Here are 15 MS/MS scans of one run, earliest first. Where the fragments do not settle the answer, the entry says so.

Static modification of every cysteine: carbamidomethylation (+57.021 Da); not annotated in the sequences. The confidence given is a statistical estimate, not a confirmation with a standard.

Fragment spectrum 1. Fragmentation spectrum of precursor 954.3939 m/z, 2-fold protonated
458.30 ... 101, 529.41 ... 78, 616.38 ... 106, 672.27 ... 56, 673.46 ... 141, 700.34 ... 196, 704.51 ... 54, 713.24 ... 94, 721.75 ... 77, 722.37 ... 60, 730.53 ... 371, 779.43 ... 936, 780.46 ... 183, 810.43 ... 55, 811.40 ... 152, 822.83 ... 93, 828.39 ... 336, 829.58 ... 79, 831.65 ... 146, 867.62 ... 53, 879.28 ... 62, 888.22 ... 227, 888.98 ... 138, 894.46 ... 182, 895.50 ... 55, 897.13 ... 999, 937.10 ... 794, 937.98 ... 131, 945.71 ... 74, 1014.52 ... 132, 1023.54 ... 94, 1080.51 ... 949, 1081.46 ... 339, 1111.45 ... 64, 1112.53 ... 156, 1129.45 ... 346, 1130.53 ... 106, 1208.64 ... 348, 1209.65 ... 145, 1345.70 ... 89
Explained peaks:
| m/z | ion |
|---|---|
| 897.13 | y(16)(2+) |
| 1080.51 | y(10) |
| 779.43 | y(7) |
| 730.53 | y(13)(2+) |
| 1208.64 | y(11) |
| 1129.45 | b(10) |
| 1081.46 | y(10) M+1 |
| 828.39 | b(7) |
| 700.34 | b(6) |
| 780.46 | y(7) M+1 |
| 894.46 | y(8) |
| 1112.53 | b(10)-NH3 |
| 811.40 | b(7)-NH3 |
| 831.65 | y(15)(2+) |
| 1209.65 | y(11) M+1 |
| 673.46 | y(12)(2+) |
| 1014.52 | b(9) |
| 1130.53 | b(10) M+1 |
| 616.38 | y(6) |
| 458.30 | y(4) |
| 1023.54 | y(9) |
| 1345.70 | y(12) |
| 829.58 | b(7) M+1 |
| 529.41 | y(5) |
| 1111.45 | b(10)-H2O |
| 672.27 | a(6) |
| 810.43 | b(7)-H2O |
| 895.50 | y(8) M+1 |
Candidates: {"DMSDNHKGEDYSAGPER": "firm"}

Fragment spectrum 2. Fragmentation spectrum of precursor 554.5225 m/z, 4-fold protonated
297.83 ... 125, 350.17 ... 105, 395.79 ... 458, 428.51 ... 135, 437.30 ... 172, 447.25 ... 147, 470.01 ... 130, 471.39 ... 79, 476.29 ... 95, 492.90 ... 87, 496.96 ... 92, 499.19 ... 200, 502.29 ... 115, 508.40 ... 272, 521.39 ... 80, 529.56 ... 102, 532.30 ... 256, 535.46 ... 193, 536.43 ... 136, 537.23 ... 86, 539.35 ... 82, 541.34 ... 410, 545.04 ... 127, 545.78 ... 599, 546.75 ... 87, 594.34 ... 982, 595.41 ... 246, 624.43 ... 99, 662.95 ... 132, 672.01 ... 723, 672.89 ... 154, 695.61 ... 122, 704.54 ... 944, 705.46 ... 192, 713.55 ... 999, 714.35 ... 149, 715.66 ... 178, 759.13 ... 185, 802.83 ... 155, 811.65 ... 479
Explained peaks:
| m/z | ion |
|---|---|
| 713.55 | b(15)(2+) |
| 594.34 | y(5) |
| 704.54 | b(15)-H2O(2+) |
| 672.01 | y(13)(2+) |
| 811.65 | b(17)(2+) |
| 395.79 | y(7)(2+) |
| 541.34 | b(17)(3+) |
| 595.41 | y(5) M+1 |
| 759.13 | y(15)(2+) |
| 715.66 | y(14)(2+) or y(21)(3+) |
| 437.30 | b(9)(2+) |
| 447.25 | y(4) |
| 297.83 | y(5)(2+) |
| 350.17 | b(7)(2+) |
| 529.56 | b(11)(2+) |
Candidates: {"AGRGEIDSSPSHSGSPVFTQAK": "firm"}

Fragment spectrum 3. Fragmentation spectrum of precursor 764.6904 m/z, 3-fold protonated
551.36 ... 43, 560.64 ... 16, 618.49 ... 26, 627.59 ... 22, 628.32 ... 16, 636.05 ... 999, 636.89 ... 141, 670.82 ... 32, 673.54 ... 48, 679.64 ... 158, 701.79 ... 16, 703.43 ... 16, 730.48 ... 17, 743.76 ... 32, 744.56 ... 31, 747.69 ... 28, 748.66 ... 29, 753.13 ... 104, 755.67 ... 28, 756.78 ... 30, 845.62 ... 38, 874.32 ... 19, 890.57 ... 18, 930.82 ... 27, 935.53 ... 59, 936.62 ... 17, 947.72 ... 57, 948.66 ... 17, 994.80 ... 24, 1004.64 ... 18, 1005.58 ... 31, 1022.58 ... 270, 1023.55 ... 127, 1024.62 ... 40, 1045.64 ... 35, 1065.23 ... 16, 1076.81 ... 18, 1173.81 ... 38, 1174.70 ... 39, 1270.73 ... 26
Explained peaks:
| m/z | ion |
|---|---|
| 636.05 | y(13)(2+) |
| 1022.58 | b(9) |
| 679.64 | y(14)(2+) |
| 1023.55 | b(9) M+1 |
| 935.53 | b(8) |
| 947.72 | y(10) |
| 673.54 | b(12)(2+) |
| 1173.81 | y(12) |
| 1005.58 | b(9)-NH3 |
| 930.82 | b(18)(2+) |
| 1270.73 | y(13) |
| 994.80 | b(19)(2+) |
| 890.57 | y(9) |
| 948.66 | y(10) M+1 |
| 936.62 | b(8) M+1 |
| 703.43 | b(6) |
Candidates: {"KTAQCNMTSPPEGEGSAIQSAK": "good"}

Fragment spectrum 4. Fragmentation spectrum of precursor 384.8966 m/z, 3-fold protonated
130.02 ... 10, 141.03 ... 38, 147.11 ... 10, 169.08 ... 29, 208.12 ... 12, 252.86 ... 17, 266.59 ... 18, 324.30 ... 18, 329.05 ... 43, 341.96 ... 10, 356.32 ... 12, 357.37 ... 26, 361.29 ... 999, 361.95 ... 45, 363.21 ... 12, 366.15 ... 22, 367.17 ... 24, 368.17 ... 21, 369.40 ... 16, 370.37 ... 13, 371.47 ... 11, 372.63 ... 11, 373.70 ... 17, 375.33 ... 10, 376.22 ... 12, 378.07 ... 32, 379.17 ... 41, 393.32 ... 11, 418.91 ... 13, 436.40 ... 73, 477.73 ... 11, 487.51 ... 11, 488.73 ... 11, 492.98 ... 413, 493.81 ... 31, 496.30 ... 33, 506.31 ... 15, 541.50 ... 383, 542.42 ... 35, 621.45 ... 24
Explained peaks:
| m/z | ion |
|---|---|
| 361.29 | y(9)(3+) |
| 492.98 | y(8)(2+) |
| 541.50 | y(9)(2+) |
| 436.40 | y(7)(2+) |
| 329.05 | y(8)(3+) |
| 141.03 | a(2) |
| 169.08 | b(2) |
| 621.45 | y(5) |
Candidates: {"APILHDIFVK": "firm"}

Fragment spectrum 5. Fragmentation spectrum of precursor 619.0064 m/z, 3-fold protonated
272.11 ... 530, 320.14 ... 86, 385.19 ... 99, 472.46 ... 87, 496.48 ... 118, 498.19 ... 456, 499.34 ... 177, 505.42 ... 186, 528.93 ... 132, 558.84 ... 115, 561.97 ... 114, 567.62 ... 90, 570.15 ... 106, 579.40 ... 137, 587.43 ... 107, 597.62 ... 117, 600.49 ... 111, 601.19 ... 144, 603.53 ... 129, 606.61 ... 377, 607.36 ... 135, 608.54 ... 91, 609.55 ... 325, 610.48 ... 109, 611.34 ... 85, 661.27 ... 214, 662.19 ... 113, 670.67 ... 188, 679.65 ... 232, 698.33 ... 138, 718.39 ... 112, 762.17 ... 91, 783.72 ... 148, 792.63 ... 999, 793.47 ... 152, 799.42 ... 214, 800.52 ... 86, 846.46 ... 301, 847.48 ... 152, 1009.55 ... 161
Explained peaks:
| m/z | ion |
|---|---|
| 792.63 | b(14)(2+) |
| 272.11 | y(2) |
| 498.19 | y(4) |
| 846.46 | b(7) |
| 679.65 | b(12)(2+) |
| 661.27 | b(5) |
| 799.42 | y(7) |
| 505.42 | y(9)(2+) |
| 499.34 | y(4) M+1 |
| 1009.55 | y(9) |
| 847.48 | b(7) M+1 |
| 698.33 | y(6) |
| 579.40 | b(10)(2+) |
| 528.93 | b(9)(2+) |
| 662.19 | b(5) M+1 |
| 718.39 | b(6) |
| 385.19 | b(3) |
| 472.46 | b(8)(2+) |
| 800.52 | y(7) M+1 |
| 611.34 | y(5) |
Candidates: {"RLDFEGKPLTSLPEPR": "firm"}

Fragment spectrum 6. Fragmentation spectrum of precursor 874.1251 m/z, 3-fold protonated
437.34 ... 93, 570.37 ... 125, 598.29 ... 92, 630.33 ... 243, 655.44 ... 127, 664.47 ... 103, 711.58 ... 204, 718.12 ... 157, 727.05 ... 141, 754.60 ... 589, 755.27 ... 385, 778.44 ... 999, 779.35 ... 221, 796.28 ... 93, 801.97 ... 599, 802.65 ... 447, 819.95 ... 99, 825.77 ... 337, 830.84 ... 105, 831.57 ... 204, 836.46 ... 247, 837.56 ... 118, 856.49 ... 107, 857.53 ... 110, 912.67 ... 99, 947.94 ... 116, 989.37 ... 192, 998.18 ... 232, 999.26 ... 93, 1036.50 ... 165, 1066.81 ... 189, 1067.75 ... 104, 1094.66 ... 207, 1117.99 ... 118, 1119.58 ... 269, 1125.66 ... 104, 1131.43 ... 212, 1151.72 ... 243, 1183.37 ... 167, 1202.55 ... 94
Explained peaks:
| m/z | ion |
|---|---|
| 778.44 | y(15)(2+) |
| 801.97 | b(23)(3+) |
| 754.60 | b(21)(3+) |
| 825.77 | b(24)(3+) |
| 998.18 | b(19)(2+) |
| 1131.43 | y(11) or b(21)(2+) |
| 1094.66 | a(11) |
| 711.58 | b(20)(3+) |
| 1066.81 | b(20)(2+) |
| 1183.37 | y(23)(2+) |
| 947.94 | b(18)(2+) |
| 830.84 | b(16)(2+) |
| 1125.66 | y(22)(2+) |
| 1202.55 | b(23)(2+) |
Candidates: {"VRDLAGRPTVGFGYVAYATHEAAAK": "good"}

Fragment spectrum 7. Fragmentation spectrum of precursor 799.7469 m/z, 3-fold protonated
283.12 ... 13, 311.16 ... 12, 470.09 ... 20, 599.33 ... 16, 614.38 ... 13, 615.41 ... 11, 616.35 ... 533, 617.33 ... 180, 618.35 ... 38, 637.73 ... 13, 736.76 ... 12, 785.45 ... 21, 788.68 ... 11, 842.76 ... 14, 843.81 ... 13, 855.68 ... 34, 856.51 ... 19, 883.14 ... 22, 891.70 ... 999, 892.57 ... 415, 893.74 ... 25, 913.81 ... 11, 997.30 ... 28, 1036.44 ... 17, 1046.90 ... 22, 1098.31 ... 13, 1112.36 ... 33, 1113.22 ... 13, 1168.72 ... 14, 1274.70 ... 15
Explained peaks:
| m/z | ion |
|---|---|
| 891.70 | b(15)(2+) |
| 616.35 | y(5) |
| 617.33 | y(5) M+1 |
| 1112.36 | b(19)(2+) |
| 997.30 | b(17)(2+) |
| 1046.90 | b(18)(2+) |
Candidates: {"FYFRPARPALAYNVDPNVMR": "good"}

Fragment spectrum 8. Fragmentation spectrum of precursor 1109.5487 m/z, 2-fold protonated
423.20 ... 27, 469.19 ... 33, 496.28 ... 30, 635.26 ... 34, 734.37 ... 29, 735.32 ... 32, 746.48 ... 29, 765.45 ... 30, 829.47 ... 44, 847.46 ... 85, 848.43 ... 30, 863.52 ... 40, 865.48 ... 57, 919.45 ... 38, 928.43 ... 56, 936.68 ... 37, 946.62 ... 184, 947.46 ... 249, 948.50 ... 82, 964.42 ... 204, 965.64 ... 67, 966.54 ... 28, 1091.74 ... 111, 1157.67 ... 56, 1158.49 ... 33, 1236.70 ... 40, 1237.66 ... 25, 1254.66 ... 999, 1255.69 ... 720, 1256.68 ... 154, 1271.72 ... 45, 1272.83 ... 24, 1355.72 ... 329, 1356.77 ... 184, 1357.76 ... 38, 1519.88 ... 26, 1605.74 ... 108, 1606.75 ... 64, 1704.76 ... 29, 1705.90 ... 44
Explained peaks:
| m/z | ion |
|---|---|
| 1254.66 | y(12) |
| 1255.69 | y(12) M+1 |
| 1355.72 | y(13) |
| 947.46 | y(9) |
| 964.42 | b(9) |
| 946.62 | b(9)-H2O |
| 1356.77 | y(13) M+1 |
| 1605.74 | y(15) |
| 948.50 | y(9) M+1 |
| 1606.75 | y(15) M+1 |
| 1157.67 | y(11) |
| 1271.72 | b(12) |
| 1236.70 | y(12)-H2O |
| 863.52 | b(8) |
| 496.28 | b(5)-H2O |
| 1704.76 | y(16) |
| 1272.83 | b(12) M+1 |
Candidates: {"EGDVIVSYTPPLPTEDAGTTR": "good"}

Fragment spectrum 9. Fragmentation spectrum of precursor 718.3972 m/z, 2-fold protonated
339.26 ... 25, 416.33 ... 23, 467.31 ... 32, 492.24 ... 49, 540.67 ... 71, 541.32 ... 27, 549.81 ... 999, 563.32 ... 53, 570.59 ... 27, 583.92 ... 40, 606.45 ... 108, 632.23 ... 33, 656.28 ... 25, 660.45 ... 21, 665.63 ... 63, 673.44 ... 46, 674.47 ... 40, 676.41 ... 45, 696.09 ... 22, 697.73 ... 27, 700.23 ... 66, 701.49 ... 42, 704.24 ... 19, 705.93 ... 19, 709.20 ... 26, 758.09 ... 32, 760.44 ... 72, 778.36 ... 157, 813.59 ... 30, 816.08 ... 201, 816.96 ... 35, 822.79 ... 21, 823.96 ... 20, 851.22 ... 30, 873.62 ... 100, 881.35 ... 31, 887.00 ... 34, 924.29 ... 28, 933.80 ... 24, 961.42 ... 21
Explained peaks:
| m/z | ion |
|---|---|
| 549.81 | y(10)(2+) |
| 606.45 | y(11)(2+) |
| 873.62 | y(7) |
| 760.44 | y(6) |
| 563.32 | b(6) |
| 492.24 | b(5) |
| 676.41 | b(7) |
| 632.23 | y(5) |
| 416.33 | y(3) |
Candidates: {"[Gln->pyro-Glu]-QLLPGALQDTLQR": "firm"}

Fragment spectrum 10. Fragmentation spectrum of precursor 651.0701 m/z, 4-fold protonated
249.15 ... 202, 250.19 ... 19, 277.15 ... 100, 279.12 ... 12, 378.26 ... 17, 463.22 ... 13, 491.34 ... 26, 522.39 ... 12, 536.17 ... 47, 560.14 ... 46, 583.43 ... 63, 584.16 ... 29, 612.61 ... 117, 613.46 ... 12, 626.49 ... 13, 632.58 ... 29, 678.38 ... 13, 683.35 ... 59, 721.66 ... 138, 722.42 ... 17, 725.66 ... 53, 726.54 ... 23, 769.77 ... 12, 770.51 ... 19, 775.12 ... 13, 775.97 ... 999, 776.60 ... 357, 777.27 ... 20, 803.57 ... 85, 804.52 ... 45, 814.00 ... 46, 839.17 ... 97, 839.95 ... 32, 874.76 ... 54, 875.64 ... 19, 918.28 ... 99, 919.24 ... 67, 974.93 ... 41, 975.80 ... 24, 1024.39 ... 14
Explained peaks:
| m/z | ion |
|---|---|
| 775.97 | y(21)(3+) |
| 249.15 | a(2) |
| 721.66 | y(20)(3+) |
| 612.61 | y(17)(3+) |
| 277.15 | b(2) |
| 918.28 | y(17)(2+) |
| 839.17 | y(15)(2+) |
| 803.57 | y(14)(2+) |
| 583.43 | y(16)(3+) |
| 683.35 | y(19)(3+) |
| 874.76 | y(16)(2+) |
| 725.66 | y(12)(2+) |
| 536.17 | y(14)(3+) |
| 632.58 | y(10)(2+) |
Candidates: {"YIYDVLSAAGVGEHMAECLHLPR": "firm"}

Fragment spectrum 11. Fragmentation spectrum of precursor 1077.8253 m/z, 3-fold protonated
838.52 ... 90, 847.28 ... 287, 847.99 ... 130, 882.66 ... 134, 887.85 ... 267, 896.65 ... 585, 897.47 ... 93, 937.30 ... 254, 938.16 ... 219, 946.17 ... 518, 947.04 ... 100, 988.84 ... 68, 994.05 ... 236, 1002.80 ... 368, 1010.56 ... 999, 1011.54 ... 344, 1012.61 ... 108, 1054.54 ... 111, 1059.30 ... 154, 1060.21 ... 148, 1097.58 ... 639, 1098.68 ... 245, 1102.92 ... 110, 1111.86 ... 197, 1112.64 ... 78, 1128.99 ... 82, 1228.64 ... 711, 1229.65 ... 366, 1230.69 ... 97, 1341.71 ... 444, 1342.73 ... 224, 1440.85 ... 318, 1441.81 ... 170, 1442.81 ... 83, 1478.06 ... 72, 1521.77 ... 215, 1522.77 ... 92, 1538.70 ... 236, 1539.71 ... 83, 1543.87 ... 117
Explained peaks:
| m/z | ion |
|---|---|
| 1010.56 | y(9) |
| 1228.64 | y(11) |
| 1097.58 | y(10) |
| 896.65 | b(15)(2+) |
| 946.17 | b(16)(2+) |
| 1341.71 | y(12) |
| 1002.80 | b(17)(2+) |
| 1229.65 | y(11) M+1 |
| 1011.54 | y(9) M+1 |
| 1440.85 | y(13) |
| 847.28 | b(14)(2+) or y(16)(2+) |
| 1098.68 | y(10) M+1 |
| 1538.70 | b(12) |
| 1342.73 | y(12) M+1 |
| 1111.86 | b(19)(2+) |
| 1441.81 | y(13) M+1 |
| 1539.71 | b(12) M+1 |
| 1478.06 | b(26)(2+) |
Candidates: {"QWAVRDDFCDMNPGVVIMSPSMQAAFMK": "good"}

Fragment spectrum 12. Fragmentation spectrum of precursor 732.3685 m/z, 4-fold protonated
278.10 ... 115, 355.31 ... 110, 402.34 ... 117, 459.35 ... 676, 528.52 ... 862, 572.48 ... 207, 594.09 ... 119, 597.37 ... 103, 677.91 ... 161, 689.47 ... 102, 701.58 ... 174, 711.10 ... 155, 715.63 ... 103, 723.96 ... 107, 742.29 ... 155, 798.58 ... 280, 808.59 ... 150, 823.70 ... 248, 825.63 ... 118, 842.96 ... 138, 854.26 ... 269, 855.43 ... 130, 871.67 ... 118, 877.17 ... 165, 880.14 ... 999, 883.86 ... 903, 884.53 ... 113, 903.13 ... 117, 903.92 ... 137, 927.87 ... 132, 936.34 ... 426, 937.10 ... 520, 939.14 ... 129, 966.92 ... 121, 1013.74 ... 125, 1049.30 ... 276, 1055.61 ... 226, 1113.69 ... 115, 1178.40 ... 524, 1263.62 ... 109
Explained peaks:
| m/z | ion |
|---|---|
| 880.14 | b(14)(2+) |
| 528.52 | y(10)(2+) |
| 459.35 | y(4) |
| 1178.40 | b(20)(2+) |
| 936.34 | b(15)(2+) |
| 798.58 | b(13)(2+) |
| 1049.30 | b(18)(2+) |
| 1055.61 | y(10) |
| 572.48 | y(5) |
| 701.58 | y(6) |
| 742.29 | b(12)(2+) |
| 808.59 | a(8) |
| 1013.74 | b(17)(2+) |
| 402.34 | y(3) |
| 1113.69 | b(19)(2+) |
| 884.53 | y(8)-NH3 |
Candidates: {"TGIQELGHNWCWLYLPGAEELGINR": "good"}

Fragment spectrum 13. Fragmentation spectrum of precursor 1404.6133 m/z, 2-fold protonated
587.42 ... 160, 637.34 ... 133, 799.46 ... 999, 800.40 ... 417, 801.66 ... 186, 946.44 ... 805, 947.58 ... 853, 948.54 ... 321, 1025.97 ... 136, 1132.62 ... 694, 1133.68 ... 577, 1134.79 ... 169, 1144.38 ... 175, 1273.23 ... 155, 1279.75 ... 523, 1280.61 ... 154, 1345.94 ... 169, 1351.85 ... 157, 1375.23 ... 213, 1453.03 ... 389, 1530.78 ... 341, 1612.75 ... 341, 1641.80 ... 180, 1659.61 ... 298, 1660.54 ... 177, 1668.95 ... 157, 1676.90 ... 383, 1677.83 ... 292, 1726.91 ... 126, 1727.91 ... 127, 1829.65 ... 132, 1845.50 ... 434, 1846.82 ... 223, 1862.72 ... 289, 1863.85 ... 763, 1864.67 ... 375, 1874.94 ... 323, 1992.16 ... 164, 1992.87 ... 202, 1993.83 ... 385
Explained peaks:
| m/z | ion |
|---|---|
| 799.46 | y(7) |
| 946.44 | y(8) |
| 1132.62 | y(9) |
| 1133.68 | y(9) M+1 |
| 1279.75 | y(10) |
| 800.40 | y(7) M+1 |
| 1676.90 | b(14) |
| 1659.61 | b(14)-NH3 |
| 1677.83 | b(14) M+1 |
| 1862.72 | b(15) |
| 1992.87 | b(16)-NH3 |
| 1660.54 | b(14)-NH3 M+1 |
| 587.42 | y(5) |
| 1280.61 | y(10) M+1 |
| 1727.91 | y(14) M+1 |
| 1726.91 | y(14) |
Candidates: {"DYDELGNQFDCTAFWFPDNQVVK": "good"}

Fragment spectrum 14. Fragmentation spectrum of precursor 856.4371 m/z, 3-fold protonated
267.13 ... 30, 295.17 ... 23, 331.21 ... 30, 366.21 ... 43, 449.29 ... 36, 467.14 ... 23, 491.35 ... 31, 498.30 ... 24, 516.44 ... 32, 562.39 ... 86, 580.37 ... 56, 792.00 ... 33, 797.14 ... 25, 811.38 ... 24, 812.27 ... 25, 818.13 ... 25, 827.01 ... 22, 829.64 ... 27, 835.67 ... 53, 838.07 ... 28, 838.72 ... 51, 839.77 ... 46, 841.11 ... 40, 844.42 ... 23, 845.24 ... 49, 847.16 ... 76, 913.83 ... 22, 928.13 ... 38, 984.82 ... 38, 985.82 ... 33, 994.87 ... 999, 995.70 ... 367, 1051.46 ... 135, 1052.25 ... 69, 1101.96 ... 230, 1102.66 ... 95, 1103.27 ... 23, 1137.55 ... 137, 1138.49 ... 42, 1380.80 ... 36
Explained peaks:
| m/z | ion |
|---|---|
| 994.87 | y(18)(2+) |
| 1101.96 | y(20)(2+) |
| 1137.55 | y(21)(2+) |
| 1051.46 | y(19)(2+) |
| 562.39 | b(5)-H2O |
| 580.37 | b(5) |
| 366.21 | b(3) |
| 449.29 | b(4)-H2O |
| 267.13 | a(2) |
| 295.17 | b(2) |
| 467.14 | b(4) |
Candidates: {"M[Oxidation]FATLPQGDFASATSLFIEHVIR": "tentative"}

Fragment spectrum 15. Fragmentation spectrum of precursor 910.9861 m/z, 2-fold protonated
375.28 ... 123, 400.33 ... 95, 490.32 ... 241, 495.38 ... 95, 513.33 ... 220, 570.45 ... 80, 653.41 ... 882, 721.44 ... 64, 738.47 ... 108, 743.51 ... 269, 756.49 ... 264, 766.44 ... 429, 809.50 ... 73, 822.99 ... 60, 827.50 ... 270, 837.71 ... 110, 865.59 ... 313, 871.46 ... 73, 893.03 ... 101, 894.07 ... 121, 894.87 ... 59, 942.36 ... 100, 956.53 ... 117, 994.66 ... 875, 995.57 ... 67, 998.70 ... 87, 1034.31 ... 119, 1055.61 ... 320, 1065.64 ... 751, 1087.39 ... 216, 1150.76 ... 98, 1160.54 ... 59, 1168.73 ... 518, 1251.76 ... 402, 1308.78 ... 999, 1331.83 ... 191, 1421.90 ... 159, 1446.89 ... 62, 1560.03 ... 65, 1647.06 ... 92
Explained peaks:
| m/z | ion |
|---|---|
| 1308.78 | y(11) |
| 653.41 | y(5) |
| 994.66 | y(8) |
| 1065.64 | y(9) |
| 1168.73 | b(11) |
| 766.44 | y(6) |
| 1251.76 | y(10) |
| 1055.61 | b(10) |
| 865.59 | y(7) |
| 827.50 | b(8) |
| 756.49 | b(7) |
| 490.32 | y(4) |
| 513.33 | b(5) |
| 1331.83 | b(12) |
| 1421.90 | y(12) |
| 375.28 | y(3) |
| 956.53 | b(9) |
| 738.47 | b(7)-H2O |
| 1150.76 | b(11)-H2O |
| 400.33 | b(4) |
| 495.38 | b(5)-H2O |
| 1647.06 | b(15) |
| 570.45 | b(6) |
| 809.50 | b(8)-H2O |
| 995.57 | y(8) M+1 |
| 1560.03 | b(14) |
| 1446.89 | b(13) |
| 822.99 | y(14)-H2O(2+) |
Candidates: {"ASQLLGWAEVLYDLSR": "good"}

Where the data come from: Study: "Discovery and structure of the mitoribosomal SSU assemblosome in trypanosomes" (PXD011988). The material is from Trypanosoma brucei brucei TREU927. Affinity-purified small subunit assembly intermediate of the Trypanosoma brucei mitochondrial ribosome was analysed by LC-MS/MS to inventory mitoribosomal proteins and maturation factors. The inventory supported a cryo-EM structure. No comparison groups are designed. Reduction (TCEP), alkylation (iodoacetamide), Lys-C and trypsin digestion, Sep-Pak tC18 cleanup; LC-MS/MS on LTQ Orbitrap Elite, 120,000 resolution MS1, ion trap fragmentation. Peptides were generated by digestion with trypsin. Measured on LTQ Orbitrap Elite. Fragment masses are of low resolution, good to about 0.5 m/z.